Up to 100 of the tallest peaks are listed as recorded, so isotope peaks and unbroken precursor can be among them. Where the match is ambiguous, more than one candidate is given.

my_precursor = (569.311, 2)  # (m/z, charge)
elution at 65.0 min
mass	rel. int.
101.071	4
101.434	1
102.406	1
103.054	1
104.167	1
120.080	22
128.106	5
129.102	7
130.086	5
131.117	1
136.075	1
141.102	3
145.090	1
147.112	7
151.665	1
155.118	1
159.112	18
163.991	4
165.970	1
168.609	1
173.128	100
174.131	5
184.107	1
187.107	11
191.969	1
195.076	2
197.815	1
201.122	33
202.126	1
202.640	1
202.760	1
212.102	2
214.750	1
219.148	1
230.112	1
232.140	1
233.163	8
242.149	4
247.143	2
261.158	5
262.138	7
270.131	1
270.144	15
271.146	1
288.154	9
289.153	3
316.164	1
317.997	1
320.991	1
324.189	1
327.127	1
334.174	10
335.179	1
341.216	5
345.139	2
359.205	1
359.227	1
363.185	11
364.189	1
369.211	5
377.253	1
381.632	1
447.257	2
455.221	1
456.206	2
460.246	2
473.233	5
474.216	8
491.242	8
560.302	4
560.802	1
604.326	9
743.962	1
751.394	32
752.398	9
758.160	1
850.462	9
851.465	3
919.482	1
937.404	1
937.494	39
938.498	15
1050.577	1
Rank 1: SLSVFIQTDK (99%)
Mods: none; Calculated monoisotopic mass: 1136.6077 Da
Peaks accounted for: 101.07 (imm. Q), 120.08 (imm. F), 129.10 (y1-18), 130.09 (y1-17), 147.11 (y1), 159.11 (int. SV-28), 173.13 (a2), 174.13 (a2 iso1), 187.11 (int. SV), 201.12 (b2), 202.13 (b2 iso1), 212.10 (int. QT-18), 219.15 (int. VF-28), 230.11 (int. QT), 233.16 (int. FI-28), 242.15 (int. IQ), 247.14 (int. VF), 261.16 (int. FI), 262.14 (y2), 270.14 (b3-18), 271.15 (b3-18 iso1), 288.15 (b3), 316.16 (int. SVF-18), 327.13 (int. QTD-18), 334.17 (int. SVF), 335.18 (int. SVF iso1), 345.14 (int. QTD), 363.19 (y3), 364.19 (y3 iso1), 369.21 (b4-18), 447.26 (int. LSVF), 460.25 (y8-18^2), 473.23 (y4-18), 474.22 (y4-17), 491.24 (y4), 560.30 (parent-18^2), 560.80 (parent-18^2 iso1), 604.33 (y5), 751.39 (y6), 752.40 (y6 iso1), 850.46 (y7), 851.47 (y7 iso1), 919.48 (y8-18), 937.49 (y8), 938.50 (y8 iso1), 1050.58 (y9)

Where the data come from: The sample originates from Brugia malayi. Sample conditions: material: whole worms; time: adult female; treatment: PNGase F deglycosylation in 18O water; extract: total tryptic peptides (no enrichment). The protein sample was treated with trypsin for digestion. Spectra were acquired by HCD fragmentation; the instrument was Q Exactive.